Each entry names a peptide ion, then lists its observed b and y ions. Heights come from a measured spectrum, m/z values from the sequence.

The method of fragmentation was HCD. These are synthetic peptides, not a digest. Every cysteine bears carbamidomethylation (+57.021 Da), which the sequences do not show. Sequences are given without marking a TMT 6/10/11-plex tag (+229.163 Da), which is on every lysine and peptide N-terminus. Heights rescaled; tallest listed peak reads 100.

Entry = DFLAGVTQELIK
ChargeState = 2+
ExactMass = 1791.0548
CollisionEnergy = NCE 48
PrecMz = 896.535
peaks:
345.197  100 <b1>
492.266  53 <b2>
376.276  32 <y1>
605.350  30 <b3>
733.408  25 <b5>
676.387  17 <b4>
489.360  12 <y2>
832.477  7 <b6>
602.444  5 <y3>
933.524  3 <b7>
731.486  2 <y4>
960.593  1 <y6>
1061.583  1 <b8>
1190.625  1 <b9>
//

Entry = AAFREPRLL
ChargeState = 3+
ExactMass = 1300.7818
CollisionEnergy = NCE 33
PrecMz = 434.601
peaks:
498.340  100 <y4>
402.732  65 <b5++>
372.244  62 <b2>
338.211  39 <b4++>
519.313  22 <b3>
627.382  17 <y5>
132.102  16 <y1>
301.207  12 <b1>
451.258  7 <b6++>
245.186  6 <y2>
249.674  6 <y4++>
501.298  6 <y8++>
401.287  4 <y3>
392.245  2 <y6++>
465.780  2 <y7++>
529.309  2 <b7++>
//

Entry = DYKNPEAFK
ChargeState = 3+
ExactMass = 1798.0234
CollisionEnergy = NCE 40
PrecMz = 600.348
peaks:
820.477  100 <y5>
345.197  75 <b1>
594.381  74 <y3>
490.284  68 <b4++>
603.332  61 <b6++>
376.276  58 <y1>
523.344  52 <y2>
638.851  29 <b7++>
727.924  29 <y8++>
934.520  26 <y6>
508.260  24 <b2>
979.561  21 <b4>
723.424  19 <y4>
433.263  17 <b3++>
538.811  12 <b5++>
467.763  11 <y6++>
712.385  11 <b8++>
865.518  11 <b3>
646.392  9 <y7++>
1205.657  7 <b6>
1276.694  4 <b7>
410.742  3 <y5++>
1423.762  2 <b8>
//

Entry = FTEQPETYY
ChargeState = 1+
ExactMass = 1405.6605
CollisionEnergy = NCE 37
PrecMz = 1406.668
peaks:
607.329  100 <b3>
377.239  56 <b1>
735.387  52 <b4>
478.286  45 <b2>
961.483  10 <b6>
345.145  5 <y2>
832.440  4 <b5>
1062.531  3 <b7>
//

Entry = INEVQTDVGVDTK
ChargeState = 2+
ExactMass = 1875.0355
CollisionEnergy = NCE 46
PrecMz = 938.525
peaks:
586.340  100 <b3>
457.297  81 <b2>
343.254  68 <b1>
477.323  58 <y2>
376.276  32 <y1>
685.408  24 <b4>
592.350  12 <y3>
1029.541  12 <b7>
813.467  11 <b5>
748.440  9 <y5>
847.509  4 <y6>
691.419  3 <y4>
914.514  3 <b6>
962.536  2 <y7>
//